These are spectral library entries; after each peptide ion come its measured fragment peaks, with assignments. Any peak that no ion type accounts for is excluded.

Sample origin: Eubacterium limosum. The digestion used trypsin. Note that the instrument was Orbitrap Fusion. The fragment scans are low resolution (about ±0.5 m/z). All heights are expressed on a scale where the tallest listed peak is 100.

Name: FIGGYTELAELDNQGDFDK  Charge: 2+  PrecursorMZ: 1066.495
* 409.2; 12 y3
* 524.2; 8 y4
* 581.2; 26 y5
* 621.3; 10 b6-H2O
* 692.3; 13 y6-NH3
* 709.3; 9 y6
* 750.4; 10 b7-H2O
* 768.3; 16 b7
* 823.4; 59 y7
* 824.4; 27 y7 iso1
* 863.4; 15 b8-H2O
* 881.4; 32 b8
* 882.3; 20 b8 iso1
* 934.5; 25 b9-H2O
* 935.5; 13 b9-H2O iso1
* 936.5; 30 y17 2+
* 938.3; 80 y8
* 939.3; 40 y8 iso1
* 952.4; 39 b9
* 953.4; 10 b9 iso1
* 1034.4; 9 y9-NH3
* 1051.4; 67 y9
* 1052.4; 39 y9 iso1
* 1057.5; 36 p-H2O 2+
* 1081.4; 32 b10
* 1082.4; 16 b10 iso1
* 1162.5; 17 y10-H2O
* 1176.5; 18 b11-H2O
* 1180.4; 94 y10
* 1181.4; 56 y10 iso1
* 1194.5; 39 b11
* 1195.5; 22 b11 iso1
* 1251.5; 100 y11
* 1252.4; 73 y11 iso1
* 1309.5; 30 b12
* 1310.5; 20 b12 iso1
* 1364.6; 48 y12
* 1365.6; 27 y12 iso1
* 1493.6; 20 y13
* 1494.6; 19 y13 iso1
* 1551.8; 12 b14
* 1552.7; 11 b14 iso1
* 1594.6; 33 y14
* 1595.6; 33 y14 iso1
* 1723.6; 10 b16
* 1871.7; 13 y17
* 1985.8; 10 b18
Confidence in the match: secure

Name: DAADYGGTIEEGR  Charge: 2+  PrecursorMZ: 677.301
* 232.2; 6 y2
* 258.1; 5 b3
* 361.2; 14 y3
* 373.1; 14 b4
* 490.1; 28 y4
* 536.2; 20 b5
* 584.4; 27 y11 2+
* 603.2; 8 y5
* 632.2; 12 b7-H2O
* 668.3; 100 p-H2O 2+
* 704.3; 6 y6
* 761.3; 10 y7
* 818.4; 46 y8
* 819.4; 9 y8 iso1
* 864.4; 6 b9
* 981.3; 14 y9
* 993.4; 4 b10
* 1096.5; 14 y10
* 1097.4; 5 y10 iso1
* 1179.4; 5 b12
Confidence in the match: secure

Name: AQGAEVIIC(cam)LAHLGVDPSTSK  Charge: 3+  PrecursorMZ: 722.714
* 519.3; 13 y5
* 669.5; 9 b7
* 806.0; 23 y15 2+
* 855.6; 14 y16 2+
* 920.2; 24 y17 2+
* 984.1; 100 y19 2+
Confidence in the match: secure